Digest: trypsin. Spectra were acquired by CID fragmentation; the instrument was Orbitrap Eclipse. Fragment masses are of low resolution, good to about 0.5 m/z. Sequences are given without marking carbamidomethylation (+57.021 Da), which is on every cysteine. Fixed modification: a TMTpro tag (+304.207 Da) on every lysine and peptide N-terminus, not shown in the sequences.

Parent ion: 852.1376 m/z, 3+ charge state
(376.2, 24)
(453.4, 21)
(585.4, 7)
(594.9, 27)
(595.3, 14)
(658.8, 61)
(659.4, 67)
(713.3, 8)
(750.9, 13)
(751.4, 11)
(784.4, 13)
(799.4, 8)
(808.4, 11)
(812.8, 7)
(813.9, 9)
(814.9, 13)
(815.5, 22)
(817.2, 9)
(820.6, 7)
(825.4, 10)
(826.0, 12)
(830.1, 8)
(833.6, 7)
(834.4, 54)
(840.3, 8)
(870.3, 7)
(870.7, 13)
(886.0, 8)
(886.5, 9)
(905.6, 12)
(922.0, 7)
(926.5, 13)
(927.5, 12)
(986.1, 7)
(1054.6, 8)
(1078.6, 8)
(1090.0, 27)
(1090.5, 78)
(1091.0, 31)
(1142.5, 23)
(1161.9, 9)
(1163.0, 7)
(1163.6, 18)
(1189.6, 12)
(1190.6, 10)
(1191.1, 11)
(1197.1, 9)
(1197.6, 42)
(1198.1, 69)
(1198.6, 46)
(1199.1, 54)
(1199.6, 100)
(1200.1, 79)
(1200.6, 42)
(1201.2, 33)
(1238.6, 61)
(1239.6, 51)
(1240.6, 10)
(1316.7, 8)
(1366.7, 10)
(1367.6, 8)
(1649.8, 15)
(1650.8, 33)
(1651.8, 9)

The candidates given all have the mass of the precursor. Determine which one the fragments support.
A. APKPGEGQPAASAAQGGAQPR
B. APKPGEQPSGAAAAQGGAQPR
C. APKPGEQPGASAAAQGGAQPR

Answer: B (APKPGEQPSGAAAAQGGAQPR). Matched ions (b and y): 16 for A, 23 for B and 21 for C.

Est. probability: 99%
What each peak is: y6 (585.4), y7 (713.3), y8 (784.4), y10 (926.5), y12 (1054.6), y14 (1238.6), y15 (1366.7), y18 (1649.8), y18++ (825.4), y20++ (1090.5), b1 (376.2), b3 (905.6), b3++ (453.4), b6++ (594.9), b7 (1316.7), b7++ (658.8), b9++ (750.9), b11++ (815.5), b13++ (886.5), b14++ (922.0), b18++ (1078.6), b19++ (1142.5), b20++ (1191.1), y14 isotope (1239.6), y15 isotope (1367.6)